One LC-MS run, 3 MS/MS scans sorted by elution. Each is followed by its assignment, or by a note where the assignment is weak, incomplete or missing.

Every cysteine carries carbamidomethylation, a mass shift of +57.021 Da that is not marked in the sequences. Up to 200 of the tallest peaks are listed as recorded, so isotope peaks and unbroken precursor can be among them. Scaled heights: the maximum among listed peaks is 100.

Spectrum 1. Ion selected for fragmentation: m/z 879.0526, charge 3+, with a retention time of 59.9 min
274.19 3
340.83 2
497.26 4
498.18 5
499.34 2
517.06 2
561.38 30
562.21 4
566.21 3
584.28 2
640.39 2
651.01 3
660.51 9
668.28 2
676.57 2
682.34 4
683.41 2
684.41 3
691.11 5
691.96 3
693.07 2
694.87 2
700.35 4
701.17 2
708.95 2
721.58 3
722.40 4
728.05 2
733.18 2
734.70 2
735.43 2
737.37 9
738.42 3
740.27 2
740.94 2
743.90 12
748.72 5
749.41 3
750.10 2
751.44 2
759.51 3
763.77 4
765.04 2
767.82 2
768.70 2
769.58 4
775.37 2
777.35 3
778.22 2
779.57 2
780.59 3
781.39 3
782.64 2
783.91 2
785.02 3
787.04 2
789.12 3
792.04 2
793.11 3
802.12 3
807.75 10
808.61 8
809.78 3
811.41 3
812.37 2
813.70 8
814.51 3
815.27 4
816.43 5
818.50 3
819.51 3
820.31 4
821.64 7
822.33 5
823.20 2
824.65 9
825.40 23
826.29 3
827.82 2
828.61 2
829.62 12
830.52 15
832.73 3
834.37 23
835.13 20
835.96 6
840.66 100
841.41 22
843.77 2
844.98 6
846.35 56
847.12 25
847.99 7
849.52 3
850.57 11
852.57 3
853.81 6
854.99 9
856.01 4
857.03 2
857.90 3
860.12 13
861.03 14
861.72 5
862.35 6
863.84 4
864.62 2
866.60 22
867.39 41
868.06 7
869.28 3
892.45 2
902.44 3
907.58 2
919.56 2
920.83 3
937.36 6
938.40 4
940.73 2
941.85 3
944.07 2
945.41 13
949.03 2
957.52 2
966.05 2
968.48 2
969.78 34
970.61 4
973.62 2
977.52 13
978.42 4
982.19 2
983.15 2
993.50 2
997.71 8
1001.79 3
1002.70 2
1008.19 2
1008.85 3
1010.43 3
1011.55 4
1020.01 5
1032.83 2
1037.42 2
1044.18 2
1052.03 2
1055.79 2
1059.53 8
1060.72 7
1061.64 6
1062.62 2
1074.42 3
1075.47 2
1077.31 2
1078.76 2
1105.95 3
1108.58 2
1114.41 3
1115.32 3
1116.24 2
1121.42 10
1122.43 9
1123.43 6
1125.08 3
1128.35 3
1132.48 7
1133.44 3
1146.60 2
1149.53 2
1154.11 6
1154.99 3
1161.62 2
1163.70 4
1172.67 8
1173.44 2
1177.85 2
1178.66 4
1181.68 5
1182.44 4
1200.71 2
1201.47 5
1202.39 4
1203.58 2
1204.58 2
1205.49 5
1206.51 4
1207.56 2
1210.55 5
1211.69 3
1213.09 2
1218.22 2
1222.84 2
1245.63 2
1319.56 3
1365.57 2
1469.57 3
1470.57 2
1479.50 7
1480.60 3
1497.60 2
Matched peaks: 274.19 is y2 +VR; 737.37 is y6; 866.60 is y7 +E; 937.36 is y8 +A; 1121.42 is y10 +PS; 561.38 is y10 2+; 1319.56 is y12 +PT; 660.51 is y12 2+; 743.90 is y13 2+ +S[+79.9663]; 977.52 is y17 2+; 807.75 is y21 3+; 682.34 is b6; 708.95 is b13-H3PO4 2+; 969.78 is b18-H2O 2+ or b18-NH3 2+; 846.35 is prec-H3PO4 3+; 683.41 is b6 isotope; 738.42 is y6 isotope; 1122.43 is y10 isotope
Best candidate: QSLGES[+79.9663]PRTLS[+79.9663]PTPSAEGYQDVR
Est. probability: 0.55
Other contenders: QSLGES[+79.9663]PRTLSPT[+79.9663]PSAEGYQDVR 0.35
Positional isomers that this scan does not fully resolve.
Organism: Mus musculus | Neutral mass: 2634.136 Da

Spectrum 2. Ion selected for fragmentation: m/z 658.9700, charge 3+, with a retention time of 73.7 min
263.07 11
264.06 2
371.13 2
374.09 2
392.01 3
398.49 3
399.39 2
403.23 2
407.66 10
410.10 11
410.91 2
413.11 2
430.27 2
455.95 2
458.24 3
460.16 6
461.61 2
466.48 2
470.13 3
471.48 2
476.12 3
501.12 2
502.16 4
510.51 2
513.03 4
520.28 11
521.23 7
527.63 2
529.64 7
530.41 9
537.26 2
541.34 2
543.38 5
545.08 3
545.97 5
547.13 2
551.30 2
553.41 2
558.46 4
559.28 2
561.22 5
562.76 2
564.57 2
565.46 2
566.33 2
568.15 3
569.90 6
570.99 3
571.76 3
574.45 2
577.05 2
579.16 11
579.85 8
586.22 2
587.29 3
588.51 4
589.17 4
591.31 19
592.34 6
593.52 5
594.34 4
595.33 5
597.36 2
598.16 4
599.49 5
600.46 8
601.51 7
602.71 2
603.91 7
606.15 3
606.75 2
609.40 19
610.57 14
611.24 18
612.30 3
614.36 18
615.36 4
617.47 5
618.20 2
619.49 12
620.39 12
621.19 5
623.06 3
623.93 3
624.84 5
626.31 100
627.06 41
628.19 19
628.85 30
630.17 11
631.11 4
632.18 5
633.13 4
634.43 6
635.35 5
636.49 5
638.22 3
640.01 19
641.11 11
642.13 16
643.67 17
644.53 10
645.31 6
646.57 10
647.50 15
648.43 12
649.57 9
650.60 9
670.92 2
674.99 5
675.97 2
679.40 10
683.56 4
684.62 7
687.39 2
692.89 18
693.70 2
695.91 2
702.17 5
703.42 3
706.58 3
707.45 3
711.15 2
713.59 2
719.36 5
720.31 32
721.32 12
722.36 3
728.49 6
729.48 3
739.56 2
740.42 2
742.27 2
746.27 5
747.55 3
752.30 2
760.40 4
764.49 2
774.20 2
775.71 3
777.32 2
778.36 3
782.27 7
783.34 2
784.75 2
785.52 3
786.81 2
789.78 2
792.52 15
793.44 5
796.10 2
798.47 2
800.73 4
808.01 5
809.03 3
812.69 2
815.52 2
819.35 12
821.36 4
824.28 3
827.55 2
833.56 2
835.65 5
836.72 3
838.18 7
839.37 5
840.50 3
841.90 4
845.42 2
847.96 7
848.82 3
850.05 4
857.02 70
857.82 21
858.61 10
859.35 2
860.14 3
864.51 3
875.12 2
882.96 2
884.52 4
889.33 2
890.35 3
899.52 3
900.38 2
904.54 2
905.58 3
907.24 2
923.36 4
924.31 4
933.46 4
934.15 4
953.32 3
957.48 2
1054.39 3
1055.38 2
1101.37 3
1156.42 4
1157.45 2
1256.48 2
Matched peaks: 263.07 is y2 +PF; 520.28 is y4 +KE; 591.31 is y5 +A; 720.31 is y6 +E; 819.35 is y7 +V; 410.10 is y7 2+; 777.32 is b7; 890.35 is b8 +L; 1156.42 is b10 +S[+79.9663]V; 692.89 is b12 2+ +VE; 792.52 is b14 2+ +AK; 857.02 is b15 2+ +E; 619.49 is b11-H2O 2+; 643.67 is b12-H3PO4 2+; 679.40 is b13-H3PO4 2+; 579.16 is b10 2+ or b11-H3PO4 2+; 630.17 is b6-H2O or y16 3+; 626.31 is prec-H3PO4 3+; 592.34 is y5 isotope; 721.32 is y6 isotope; 1157.45 is b10 isotope
Best candidate: SKDTTDELS[+79.9663]VVEAKEPF
Est. probability: 0.95
Other contenders: n/a
Mods: phosphorylation on S9 | Elemental formula: C82H132N19O35P | Mass error: +0.5 ppm | Explained intensity: 31% | Neutral mass: 1973.888 Da

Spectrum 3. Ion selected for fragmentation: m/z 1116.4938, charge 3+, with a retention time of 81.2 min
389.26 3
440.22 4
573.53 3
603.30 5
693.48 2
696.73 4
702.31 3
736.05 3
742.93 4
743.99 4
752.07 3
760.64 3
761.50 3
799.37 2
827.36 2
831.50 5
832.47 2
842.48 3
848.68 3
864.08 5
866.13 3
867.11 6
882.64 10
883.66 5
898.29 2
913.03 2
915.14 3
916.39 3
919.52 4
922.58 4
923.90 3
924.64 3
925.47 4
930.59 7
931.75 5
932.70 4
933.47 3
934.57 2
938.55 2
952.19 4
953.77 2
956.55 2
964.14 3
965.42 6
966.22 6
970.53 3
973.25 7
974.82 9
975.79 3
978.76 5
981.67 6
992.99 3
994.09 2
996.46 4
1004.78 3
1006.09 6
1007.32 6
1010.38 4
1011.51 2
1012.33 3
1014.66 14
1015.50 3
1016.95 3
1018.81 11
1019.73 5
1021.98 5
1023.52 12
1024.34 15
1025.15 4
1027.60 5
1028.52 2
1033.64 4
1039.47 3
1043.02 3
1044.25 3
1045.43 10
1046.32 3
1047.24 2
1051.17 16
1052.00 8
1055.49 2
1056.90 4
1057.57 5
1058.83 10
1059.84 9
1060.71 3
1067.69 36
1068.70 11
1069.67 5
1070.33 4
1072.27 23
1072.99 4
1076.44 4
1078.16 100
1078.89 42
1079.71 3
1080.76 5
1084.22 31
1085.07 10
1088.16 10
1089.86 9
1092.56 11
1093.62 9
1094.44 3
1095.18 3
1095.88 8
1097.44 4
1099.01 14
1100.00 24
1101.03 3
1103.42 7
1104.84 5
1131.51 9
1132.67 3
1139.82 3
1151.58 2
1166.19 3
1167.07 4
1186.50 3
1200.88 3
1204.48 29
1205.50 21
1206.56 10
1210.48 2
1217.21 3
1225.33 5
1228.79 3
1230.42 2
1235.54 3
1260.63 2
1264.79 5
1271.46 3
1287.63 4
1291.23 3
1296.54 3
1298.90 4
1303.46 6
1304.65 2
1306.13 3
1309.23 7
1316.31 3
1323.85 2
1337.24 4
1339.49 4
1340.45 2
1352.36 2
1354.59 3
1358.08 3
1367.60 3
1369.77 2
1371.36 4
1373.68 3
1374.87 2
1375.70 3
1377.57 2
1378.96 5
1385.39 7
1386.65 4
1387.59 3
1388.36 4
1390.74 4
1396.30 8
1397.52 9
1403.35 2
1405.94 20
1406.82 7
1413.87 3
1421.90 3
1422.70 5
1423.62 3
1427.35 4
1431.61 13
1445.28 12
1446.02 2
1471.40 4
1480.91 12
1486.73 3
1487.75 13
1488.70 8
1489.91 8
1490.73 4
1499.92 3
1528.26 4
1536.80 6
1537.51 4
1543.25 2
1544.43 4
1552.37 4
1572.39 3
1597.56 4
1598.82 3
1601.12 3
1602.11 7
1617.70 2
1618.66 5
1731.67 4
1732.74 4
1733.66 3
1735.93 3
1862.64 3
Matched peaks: 389.26 is y3 +LEK; 702.31 is y6 +ELA; 831.50 is y7 +E; 1204.48 is y10 +PEM[+15.9949]; 1486.73 is y12 +TT[+79.9663]; 1405.94 is y24 2+; 916.39 is b8; 1131.51 is b10 +TN; 1375.70 is b12 +PF; 1617.70 is b14 +LE; 1287.63 is y11-H3PO4; 1100.00 is y18-H2O 2+; 440.22 is b4-H3PO4; 919.52 is b9-H3PO4; 1390.74 is b13-H3PO4; 882.64 is b16-H3PO4 2+; 1023.52 is b18-H3PO4 2+; 1431.61 is b25-H3PO4 2+; 1487.75 is b26-H3PO4 2+; 1072.27 is b19-H3PO4 2+ or b18 2+; 1084.22 is prec-H3PO4 3+; 832.47 is y7 isotope; 1132.67 is b10 isotope; 1205.50 is y10 isotope
Best candidate: KLES[+79.9663]PPPSTNPFLEDETT[+79.9663]PEM[+15.9949]EELALEK
Est. probability: 0.65
Other contenders: KLESPPPS[+79.9663]TNPFLEDETT[+79.9663]PEM[+15.9949]EELALEK 0.10; KLES[+79.9663]PPPSTNPFLEDET[+79.9663]TPEM[+15.9949]EELALEK 0.10
Positional isomers that this scan does not fully resolve.
Organism: Mus musculus | Neutral mass: 3346.460 Da

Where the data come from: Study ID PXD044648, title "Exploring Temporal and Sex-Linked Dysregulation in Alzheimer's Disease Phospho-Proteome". The sample comes from Mus musculus. Sample details: material: hippocampus; time: 9 months of age; extract: TiO2-enriched phosphopeptides. Digestion protease: trypsin. Setup: LTQ Orbitrap Elite, CID. Fragments were measured at unit resolution, so match them within 0.5 m/z.